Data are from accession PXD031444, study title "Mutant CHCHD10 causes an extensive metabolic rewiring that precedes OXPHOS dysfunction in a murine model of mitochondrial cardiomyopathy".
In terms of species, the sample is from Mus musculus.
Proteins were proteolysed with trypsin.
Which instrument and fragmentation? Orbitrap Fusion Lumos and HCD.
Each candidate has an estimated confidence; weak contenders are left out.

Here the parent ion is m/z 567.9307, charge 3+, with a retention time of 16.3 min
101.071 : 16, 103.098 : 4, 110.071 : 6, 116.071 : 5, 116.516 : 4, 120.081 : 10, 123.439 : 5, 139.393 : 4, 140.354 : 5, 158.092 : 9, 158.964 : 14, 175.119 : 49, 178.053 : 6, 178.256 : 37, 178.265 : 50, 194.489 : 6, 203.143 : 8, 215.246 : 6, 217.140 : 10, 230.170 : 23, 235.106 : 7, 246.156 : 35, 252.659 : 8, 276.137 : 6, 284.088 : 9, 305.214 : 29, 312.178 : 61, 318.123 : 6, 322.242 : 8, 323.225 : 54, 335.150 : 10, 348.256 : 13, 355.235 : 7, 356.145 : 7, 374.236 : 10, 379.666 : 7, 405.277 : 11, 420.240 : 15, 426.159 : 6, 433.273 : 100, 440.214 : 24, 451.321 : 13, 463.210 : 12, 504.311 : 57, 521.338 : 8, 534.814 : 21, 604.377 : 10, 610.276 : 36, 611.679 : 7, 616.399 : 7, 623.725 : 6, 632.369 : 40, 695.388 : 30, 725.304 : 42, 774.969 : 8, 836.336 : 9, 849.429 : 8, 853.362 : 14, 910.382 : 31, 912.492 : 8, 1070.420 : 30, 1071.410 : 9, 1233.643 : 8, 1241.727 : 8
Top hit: (+304.21)-QAQC(+57.02)GQDFQC(+57.02)R
Assignment confidence: 99%
PTMs: a TMTpro tag on the N-terminus, carbamidomethylation on C4 and carbamidomethylation on C10
Molecular formula: C62[13C]7H109N21[15N]2O23S2
Calculated mass: 1700.7684 Da
Mass error: +1.1 ppm
Matched intensity: 47%
Bond coverage: 10 of 10
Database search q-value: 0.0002
Protein match: Complement component C8 alpha chain (C8a, Q8K182)
Taxon: Mus musculus
Measured neutral mass: 1700.770 Da
Stretches of unproven order: none
Identified fragments: {"imm. Q": 101.071, "imm. F": 120.081, "y1-NH3": 158.092, "y1": 175.119, "FQ internal": 276.137, "cleaved tag": 305.214, "y2-NH3": 318.123, "y2": 335.150, "a1": 405.277, "b1": 433.273, "y3": 463.210, "b2": 504.311, "a3": 604.377, "y4": 610.276, "b3": 632.369, "y5": 725.304, "y6-NH3": 836.336, "b5": 849.429, "y6": 853.362, "y7": 910.382, "y8": 1070.420}